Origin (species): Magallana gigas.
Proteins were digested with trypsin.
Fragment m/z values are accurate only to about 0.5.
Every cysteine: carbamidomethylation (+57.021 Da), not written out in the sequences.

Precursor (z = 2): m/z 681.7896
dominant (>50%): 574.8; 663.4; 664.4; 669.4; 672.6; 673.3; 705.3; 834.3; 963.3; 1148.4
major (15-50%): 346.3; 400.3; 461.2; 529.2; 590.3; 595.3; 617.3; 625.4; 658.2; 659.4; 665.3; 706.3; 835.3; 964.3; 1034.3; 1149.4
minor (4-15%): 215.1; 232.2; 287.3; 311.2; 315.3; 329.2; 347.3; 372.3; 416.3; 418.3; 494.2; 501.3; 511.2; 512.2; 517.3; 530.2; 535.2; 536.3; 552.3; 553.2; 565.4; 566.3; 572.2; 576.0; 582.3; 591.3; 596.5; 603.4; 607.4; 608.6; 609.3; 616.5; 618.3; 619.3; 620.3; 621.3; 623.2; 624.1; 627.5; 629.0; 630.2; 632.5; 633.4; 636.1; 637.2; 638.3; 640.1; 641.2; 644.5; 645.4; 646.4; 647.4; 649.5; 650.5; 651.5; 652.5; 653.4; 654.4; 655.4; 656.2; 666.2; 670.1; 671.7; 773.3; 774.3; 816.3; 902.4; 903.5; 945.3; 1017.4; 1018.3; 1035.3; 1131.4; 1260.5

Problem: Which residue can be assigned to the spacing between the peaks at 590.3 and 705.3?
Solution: Here the gap is 115.0, a match for aspartate (D) with its residue mass of 115.0.

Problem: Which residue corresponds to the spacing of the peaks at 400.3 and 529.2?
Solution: Peak-to-peak difference 128.9; matches glutamate (E), residue mass 129.0.

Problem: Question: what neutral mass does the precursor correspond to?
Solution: In daltons, 1361.565, from (m/z − 1.00728) × 2.

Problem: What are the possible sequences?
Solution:
- ITNAEEDEDNGR (99%)

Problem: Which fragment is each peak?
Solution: [(232.2, "y2"), (311.2, "b3-H2O"), (346.3, "y3"), (372.3, "a4"), (400.3, "b4"), (461.2, "y4"), (501.3, "a5"), (511.2, "b5-H2O"), (512.2, "b5-NH3"), (529.2, "b5"), (530.2, "b5 isotope"), (572.2, "y5-H2O"), (574.8, "y10++"), (590.3, "y5"), (591.3, "y5 isotope"), (625.4, "y11++"), (641.2, "b6-NH3"), (658.2, "b6"), (672.6, "p-H2O++"), (705.3, "y6"), (706.3, "y6 isotope"), (773.3, "b7"), (774.3, "b7 isotope"), (816.3, "y7-H2O"), (834.3, "y7"), (835.3, "y7 isotope"), (902.4, "b8"), (903.5, "b8 isotope"), (945.3, "y8-H2O"), (963.3, "y8"), (964.3, "y8 isotope"), (1017.4, "b9"), (1018.3, "b9 isotope"), (1034.3, "y9"), (1035.3, "y9 isotope"), (1131.4, "b10"), (1148.4, "y10"), (1149.4, "y10 isotope")]